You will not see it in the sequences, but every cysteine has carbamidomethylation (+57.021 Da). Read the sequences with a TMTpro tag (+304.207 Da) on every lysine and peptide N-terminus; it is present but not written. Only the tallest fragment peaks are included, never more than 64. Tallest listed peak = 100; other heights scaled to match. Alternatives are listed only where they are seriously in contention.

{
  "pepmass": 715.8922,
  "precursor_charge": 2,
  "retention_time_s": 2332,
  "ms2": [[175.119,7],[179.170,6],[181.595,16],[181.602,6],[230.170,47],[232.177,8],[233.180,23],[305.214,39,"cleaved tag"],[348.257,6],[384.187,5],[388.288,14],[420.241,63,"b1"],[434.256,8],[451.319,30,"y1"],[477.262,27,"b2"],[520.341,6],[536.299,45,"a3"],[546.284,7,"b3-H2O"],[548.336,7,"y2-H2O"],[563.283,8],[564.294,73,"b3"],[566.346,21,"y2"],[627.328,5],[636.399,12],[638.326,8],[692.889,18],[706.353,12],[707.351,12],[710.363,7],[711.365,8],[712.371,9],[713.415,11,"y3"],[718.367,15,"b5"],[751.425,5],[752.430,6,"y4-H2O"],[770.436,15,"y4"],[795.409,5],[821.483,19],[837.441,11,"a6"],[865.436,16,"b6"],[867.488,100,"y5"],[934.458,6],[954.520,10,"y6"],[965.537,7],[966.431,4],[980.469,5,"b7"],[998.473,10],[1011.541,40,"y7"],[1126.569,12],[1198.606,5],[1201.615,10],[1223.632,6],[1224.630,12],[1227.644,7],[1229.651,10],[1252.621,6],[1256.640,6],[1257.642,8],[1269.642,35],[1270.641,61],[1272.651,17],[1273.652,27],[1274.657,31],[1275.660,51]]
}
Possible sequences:
  DGSPGFS[Formyl]K | fairly high
Mods: formylation on S7; Elemental formula: C51[13C]14H101N11[15N]4O20; Calculated monoisotopic mass: 1429.7698 Da; Precursor error: +0.0 ppm; Matched intensity: 47%; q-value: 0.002; Observed mass: 1429.770 Da

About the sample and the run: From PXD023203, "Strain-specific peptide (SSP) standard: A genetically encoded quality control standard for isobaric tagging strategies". In terms of species, the sample is from Mus musculus. Digested with trypsin. These are HCD spectra acquired on Orbitrap Eclipse.